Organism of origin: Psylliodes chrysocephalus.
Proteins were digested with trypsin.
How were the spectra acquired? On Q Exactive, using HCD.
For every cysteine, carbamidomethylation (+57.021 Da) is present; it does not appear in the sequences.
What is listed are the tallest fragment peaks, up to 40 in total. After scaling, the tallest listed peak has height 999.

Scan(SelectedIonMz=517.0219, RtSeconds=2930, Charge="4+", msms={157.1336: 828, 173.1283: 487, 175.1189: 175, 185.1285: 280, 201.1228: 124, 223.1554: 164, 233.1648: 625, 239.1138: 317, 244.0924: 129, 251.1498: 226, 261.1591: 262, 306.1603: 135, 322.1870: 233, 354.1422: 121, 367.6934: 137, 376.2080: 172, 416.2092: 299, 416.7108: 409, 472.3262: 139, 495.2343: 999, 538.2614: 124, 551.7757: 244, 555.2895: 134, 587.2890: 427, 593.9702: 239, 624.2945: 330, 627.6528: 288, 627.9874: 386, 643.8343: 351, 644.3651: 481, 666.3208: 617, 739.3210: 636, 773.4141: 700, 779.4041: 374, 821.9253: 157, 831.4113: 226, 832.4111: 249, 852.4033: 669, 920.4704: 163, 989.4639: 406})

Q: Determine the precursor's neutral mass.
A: With 1.00728 as the proton mass, (m/z − 1.00728) × 4 = 2064.058 Da.

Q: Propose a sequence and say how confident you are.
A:
#1 ALTHDQIIAIHIDNGFMR, secure

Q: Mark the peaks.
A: 495.2343 (y8^2), 157.1336 (a2), 852.4033 (y7), 739.3210 (y6), 666.3208 (b6), 989.4639 (y8), 627.9874 (y16^3 iso1), 779.4041 (b7), 643.8343 (y11^2), 624.2945 (y5), 239.1138 (int(TH)), 627.6528 (y16^3), 185.1285 (b2), 551.7757 (y9^2), 593.9702 (y15^3), 322.1870 (int(AIH)), 251.1498 (int(IH)), 175.1189 (y1), 223.1554 (int(IH-CO)), 821.9253 (y14^2), 306.1603 (y2), 244.0924 (int(DQ)), 538.2614 (b5), 354.1422 (int(THD))

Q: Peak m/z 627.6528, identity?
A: m/z 627.6528 represents y16^3, namely the last 16 residues (THDQIIAIHIDNGFMR), charge 3+.